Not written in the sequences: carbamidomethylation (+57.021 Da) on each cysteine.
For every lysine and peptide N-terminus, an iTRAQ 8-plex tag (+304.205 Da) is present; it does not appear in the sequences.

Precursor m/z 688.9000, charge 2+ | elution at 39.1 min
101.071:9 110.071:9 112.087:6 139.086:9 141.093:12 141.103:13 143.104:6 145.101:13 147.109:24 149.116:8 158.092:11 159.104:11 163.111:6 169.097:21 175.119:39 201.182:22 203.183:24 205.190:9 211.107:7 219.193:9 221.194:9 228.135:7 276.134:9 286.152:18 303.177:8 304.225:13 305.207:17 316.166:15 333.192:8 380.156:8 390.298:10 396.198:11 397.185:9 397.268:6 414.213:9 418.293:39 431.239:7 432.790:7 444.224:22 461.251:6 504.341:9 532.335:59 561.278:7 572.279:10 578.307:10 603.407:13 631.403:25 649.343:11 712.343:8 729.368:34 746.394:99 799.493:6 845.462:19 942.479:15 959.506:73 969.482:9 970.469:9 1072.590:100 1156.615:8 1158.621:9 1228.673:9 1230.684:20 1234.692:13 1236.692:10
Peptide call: INVPAFQQR
P(correct): 99%
Also possible: none
Elemental formula: C55[13C]7H101N18[15N]O16 | Monoisotopic mass: 1375.7879 Da | Error: -1.8 ppm | Measured neutral mass: 1375.785 Da | Residues whose order the peaks leave open: none
Marked peaks: 101.071 Q immonium, 112.087 R-NH3 immonium, 141.103 int PA-CO, 158.092 y1-NH3, 169.097 int PA, 175.119 y1, 276.134 int FQ, 286.152 y2-NH3, 303.177 y2, 316.166 int PAF, 390.298 a1, 414.213 y3-NH3, 418.293 b1, 431.239 y3, 444.224 int PAFQ, 504.341 a2, 532.335 b2, 561.278 y4-NH3, 572.279 int PAFQQ, 578.307 y4, 603.407 a3, 631.403 b3, 649.343 y5, 729.368 y6-NH3, 746.394 y6, 799.493 b5, 845.462 y7, 942.479 y8-NH3, 959.506 y8

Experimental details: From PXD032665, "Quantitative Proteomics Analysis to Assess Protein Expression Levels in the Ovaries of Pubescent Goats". Organism: Capra hircus. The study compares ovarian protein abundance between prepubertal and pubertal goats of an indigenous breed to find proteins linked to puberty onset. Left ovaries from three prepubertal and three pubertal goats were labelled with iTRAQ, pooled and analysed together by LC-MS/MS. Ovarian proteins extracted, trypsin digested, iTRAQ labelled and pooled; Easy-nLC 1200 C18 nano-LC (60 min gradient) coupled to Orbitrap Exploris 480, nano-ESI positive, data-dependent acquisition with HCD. Recorded for this sample: strain: Anhui white goat; material: ovary; itraq mix: prepubertal and pubertal ovaries. enzyme=trypsin.